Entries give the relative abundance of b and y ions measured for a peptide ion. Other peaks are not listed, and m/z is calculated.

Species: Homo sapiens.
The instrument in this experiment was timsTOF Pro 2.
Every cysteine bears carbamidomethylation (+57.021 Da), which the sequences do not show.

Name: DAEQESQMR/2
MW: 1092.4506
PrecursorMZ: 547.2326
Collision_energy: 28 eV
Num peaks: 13
306.159 194 y2
316.114 230 b3
434.218 353 y3
444.173 400 b4
521.250 999 y4
573.215 123 b5
650.293 928 y5
660.247 218 b6
778.351 738 y6
788.306 389 b7
907.394 880 y7
919.346 190 b8
978.431 222 y8

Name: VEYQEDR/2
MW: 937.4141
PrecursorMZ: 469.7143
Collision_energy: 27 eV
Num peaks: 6
290.146 195 y2
419.188 279 y3
547.247 243 y4
710.310 999 y5
764.310 146 b6
839.353 296 y6

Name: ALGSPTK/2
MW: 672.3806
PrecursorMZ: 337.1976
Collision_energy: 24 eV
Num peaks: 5
248.160 999 y2
345.213 794 y3
432.245 150 y4
489.267 452 y5
602.351 329 y6

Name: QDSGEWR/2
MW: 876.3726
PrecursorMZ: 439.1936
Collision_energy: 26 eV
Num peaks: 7
244.093 290 b2
361.198 600 y2
490.241 511 y3
517.189 213 b5
547.262 817 y4
634.294 999 y5
749.321 449 y6

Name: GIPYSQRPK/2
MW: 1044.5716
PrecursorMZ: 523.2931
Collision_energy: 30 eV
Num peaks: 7
400.267 394 y3
615.357 744 y5
646.320 233 b6
778.421 970 y6
802.421 321 b7
875.473 999 y7
899.473 328 b8

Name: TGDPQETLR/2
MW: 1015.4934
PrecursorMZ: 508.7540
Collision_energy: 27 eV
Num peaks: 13
274.103 280 b3
288.203 126 y2
371.156 113 b4
389.251 180 y3
499.215 93 b5
518.293 275 y4
628.257 89 b6
646.352 333 y5
729.305 104 b7
743.405 999 y6
842.389 138 b8
858.432 142 y7
915.453 133 y8

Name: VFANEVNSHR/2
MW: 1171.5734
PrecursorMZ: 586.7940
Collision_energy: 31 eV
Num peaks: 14
247.144 336 b2
318.181 258 b3
399.210 254 y3
432.224 213 b4
513.253 275 y4
561.267 89 b5
612.321 316 y5
660.335 261 b6
741.364 879 y6
774.378 168 b7
855.407 721 y7
926.444 999 y8
998.469 161 b9
1073.512 261 y9

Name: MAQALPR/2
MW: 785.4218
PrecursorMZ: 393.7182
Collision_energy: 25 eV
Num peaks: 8
272.172 713 y2
331.143 438 b3
385.256 286 y3
456.293 479 y4
515.265 205 b5
584.352 999 y5
612.317 304 b6
655.389 707 y6